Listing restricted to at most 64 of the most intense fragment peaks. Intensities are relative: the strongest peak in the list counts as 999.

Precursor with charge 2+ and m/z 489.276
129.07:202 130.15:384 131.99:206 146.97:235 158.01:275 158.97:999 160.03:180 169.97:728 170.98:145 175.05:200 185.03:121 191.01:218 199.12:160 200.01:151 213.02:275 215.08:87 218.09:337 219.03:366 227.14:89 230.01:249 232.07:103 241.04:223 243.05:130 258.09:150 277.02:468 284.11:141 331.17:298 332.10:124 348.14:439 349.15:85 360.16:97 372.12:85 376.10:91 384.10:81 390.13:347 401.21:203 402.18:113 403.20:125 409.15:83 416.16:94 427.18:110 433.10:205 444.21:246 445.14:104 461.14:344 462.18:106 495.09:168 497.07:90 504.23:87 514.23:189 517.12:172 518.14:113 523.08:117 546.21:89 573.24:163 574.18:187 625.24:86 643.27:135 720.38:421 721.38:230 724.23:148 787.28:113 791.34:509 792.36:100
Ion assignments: y1 +K at 146.97, y2 +A at 218.09, y3 +L at 331.17, y4 +I at 444.21, y5 +E at 573.24, y6 +F at 720.38, y7 +A at 791.34, b2 +WA at 258.09, y1-H2O at 129.07, y4-NH3 at 427.18, a2 at 230.01, y6 13C at 721.38, y7 13C at 792.36
Candidate: WAFEILAK
P(correct): 0.99
Modifications: none
Molecular formula: C49H72N10O11
Calculated monoisotopic mass: 976.5382 Da
Backbone bonds with an ion: 7 of 7
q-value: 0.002
Taxon: Trichodesmium erythraeum
Residues the ladder does not order: none

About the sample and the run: The sample derives from Trichodesmium erythraeum IMS101. Conditions of this sample: strain: IMS101. Protease used: trypsin. These spectra were measured on Orbitrap Fusion. Fragment tolerance: 0.5 m/z.